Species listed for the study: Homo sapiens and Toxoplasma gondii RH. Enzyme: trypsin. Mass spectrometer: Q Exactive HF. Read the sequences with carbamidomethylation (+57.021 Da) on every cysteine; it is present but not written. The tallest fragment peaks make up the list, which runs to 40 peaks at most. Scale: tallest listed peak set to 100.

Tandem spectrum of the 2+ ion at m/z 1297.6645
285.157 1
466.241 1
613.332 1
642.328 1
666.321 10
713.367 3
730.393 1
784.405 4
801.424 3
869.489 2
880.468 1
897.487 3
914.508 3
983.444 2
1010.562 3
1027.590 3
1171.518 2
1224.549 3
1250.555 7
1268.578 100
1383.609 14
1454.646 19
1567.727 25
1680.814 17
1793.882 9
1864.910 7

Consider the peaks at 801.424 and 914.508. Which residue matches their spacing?
Gap 113.084: leucine or isoleucine (L/I), residue mass 113.084.

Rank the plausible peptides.
- GLNIFNAALLLADPSTTTDAEYQR - 0.99

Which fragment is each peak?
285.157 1 b3
466.241 1 y3
613.332 1 unassigned
642.328 1 b6-NH3
666.321 10 y5
713.367 3 b7-NH3
730.393 1 b7
784.405 4 b8-NH3
801.424 3 b8
869.489 2 unassigned
880.468 1 unassigned
897.487 3 b9-NH3
914.508 3 b9
983.444 2 y8
1010.562 3 b10-NH3
1027.590 3 b10
1171.518 2 y10
1224.549 3 unassigned
1250.555 7 y11-H2O
1268.578 100 y11
1383.609 14 y12
1454.646 19 y13
1567.727 25 y14
1680.814 17 y15
1793.882 9 y16
1864.910 7 y17

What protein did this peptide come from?
Aminopeptidase N (TGVEG_224350, B9Q7I4, Toxoplasma gondii), residues 805 to 828; the same sequence is also encoded elsewhere (other genes: 1).